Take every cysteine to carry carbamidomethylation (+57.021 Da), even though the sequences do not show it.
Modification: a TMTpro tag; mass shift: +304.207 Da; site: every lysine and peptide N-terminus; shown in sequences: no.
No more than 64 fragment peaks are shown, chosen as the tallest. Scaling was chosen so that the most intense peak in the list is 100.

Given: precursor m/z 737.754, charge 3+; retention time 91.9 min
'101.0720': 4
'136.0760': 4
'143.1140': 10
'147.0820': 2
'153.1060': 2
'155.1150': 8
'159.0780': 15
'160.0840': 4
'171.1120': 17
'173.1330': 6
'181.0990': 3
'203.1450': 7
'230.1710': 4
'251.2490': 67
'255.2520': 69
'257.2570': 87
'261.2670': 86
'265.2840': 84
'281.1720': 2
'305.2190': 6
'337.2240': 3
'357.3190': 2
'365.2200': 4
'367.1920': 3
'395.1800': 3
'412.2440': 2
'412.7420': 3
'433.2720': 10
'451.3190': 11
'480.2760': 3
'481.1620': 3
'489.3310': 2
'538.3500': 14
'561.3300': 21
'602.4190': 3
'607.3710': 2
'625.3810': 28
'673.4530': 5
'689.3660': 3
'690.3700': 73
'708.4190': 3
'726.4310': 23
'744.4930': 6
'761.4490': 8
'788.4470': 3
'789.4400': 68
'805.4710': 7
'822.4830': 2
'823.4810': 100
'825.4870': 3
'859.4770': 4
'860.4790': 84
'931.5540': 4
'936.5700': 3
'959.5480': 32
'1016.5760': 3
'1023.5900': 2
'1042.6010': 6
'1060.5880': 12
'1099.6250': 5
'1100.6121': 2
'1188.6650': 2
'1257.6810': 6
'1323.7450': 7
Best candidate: QQEVAVTGASLPTSSK, near certain
Modifications: only the fixed ones
Molecular formula: C83[13C]14H165N21[15N]4O32
Calculated monoisotopic mass: 2210.2404 Da
Neutral mass: 2210.240 Da
Peaks accounted for: 451.3190 -> y1, 538.3500 -> y2, 625.3810 -> y3, 726.4310 -> y4, 823.4810 -> y5, 412.2440 -> y5^2+, 936.5700 -> y6, 1023.5900 -> y7, 761.4490 -> y13^2+, 433.2720 -> b1, 561.3300 -> b2, 690.3700 -> b3, 789.4400 -> b4, 860.4790 -> b5, 959.5480 -> b6, 1060.5880 -> b7, 1188.6650 -> b9, 607.3710 -> y3-18, 708.4190 -> y4-18, 805.4710 -> y5-18, 1257.6810 -> b10-18, 931.5540 -> a6, 171.1120 -> int. VA, 101.0720 -> imm Q

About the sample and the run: The sample was prepared from Cricetulus griseus. The sample: run type: fraction series; strain: CHO-K1 GS; material: cells; extract: tryptic peptides, high pH reversed-phase fraction; fraction: fraction 3. Cleaved with trypsin. Note that the instrument was timsTOF Pro.